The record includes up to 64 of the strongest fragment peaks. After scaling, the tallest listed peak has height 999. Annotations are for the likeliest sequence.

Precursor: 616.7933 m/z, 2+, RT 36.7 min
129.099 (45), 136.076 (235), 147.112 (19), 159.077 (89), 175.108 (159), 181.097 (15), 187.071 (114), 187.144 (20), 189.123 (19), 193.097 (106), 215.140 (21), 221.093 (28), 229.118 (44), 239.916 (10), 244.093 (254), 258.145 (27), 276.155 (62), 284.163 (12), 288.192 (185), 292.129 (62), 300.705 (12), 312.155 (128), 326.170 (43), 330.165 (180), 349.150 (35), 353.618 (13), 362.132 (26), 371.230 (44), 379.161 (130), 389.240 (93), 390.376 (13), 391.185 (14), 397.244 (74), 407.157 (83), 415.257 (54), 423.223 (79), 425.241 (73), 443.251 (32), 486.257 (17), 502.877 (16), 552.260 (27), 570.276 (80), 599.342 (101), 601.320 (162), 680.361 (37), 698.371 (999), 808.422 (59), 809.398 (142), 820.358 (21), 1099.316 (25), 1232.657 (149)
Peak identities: 698.371 y6, 244.093 b3, 136.076 Y immonium, 601.320 y5, 809.398 y7-NH3, 379.161 a4, 187.071 b2, 193.097 GY-CO internal, 159.077 a2, 407.157 b4, 423.223 PPLD internal, 276.155 y2, 292.129 YQ internal, 808.422 y7-H2O, 229.118 LD internal, 326.170 PLD internal, 680.361 y6-H2O, 349.150 GYQ internal, 221.093 GY internal, 258.145 y2-H2O, 147.112 y1, 486.257 y4-H2O, 391.185 y3
Call: DAGYQPPLDEK
ID confidence: firm, 99%
PTMs: none | Monoisotopic mass: 1231.5721 Da | Intensity explained: 63% | Bonds covered: 8 of 10 | From protein: DNA/RNA-binding protein ALBA1 (ALBA1, Q8IAX8) | Location: 113-123 | Protein's organism: Plasmodium falciparum | Precursor neutral mass: 1231.572 Da | Order not shown by the fragments: D1-A2, P7-L8

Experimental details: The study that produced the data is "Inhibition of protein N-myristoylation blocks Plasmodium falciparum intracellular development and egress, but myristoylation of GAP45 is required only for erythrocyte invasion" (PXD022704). This sample is of Plasmodium falciparum 3D7 origin. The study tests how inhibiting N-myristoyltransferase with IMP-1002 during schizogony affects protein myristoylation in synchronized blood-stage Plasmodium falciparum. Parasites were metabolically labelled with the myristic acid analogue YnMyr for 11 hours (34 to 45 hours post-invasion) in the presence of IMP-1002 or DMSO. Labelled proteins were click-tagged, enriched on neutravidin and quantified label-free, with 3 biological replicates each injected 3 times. Recorded for this sample: strain: 3D7; material: schizont-stage parasites (saponin-lysed infected erythrocytes); treatment: vehicle (DMSO); time: 11 hours labelling, 34 to 45 hours post-invasion; medium: RPMI 1640 with Albumax II; extract: YnMyr-labelled proteins, neutravidin enriched. Digestion enzyme: trypsin. Instrument: Q Exactive.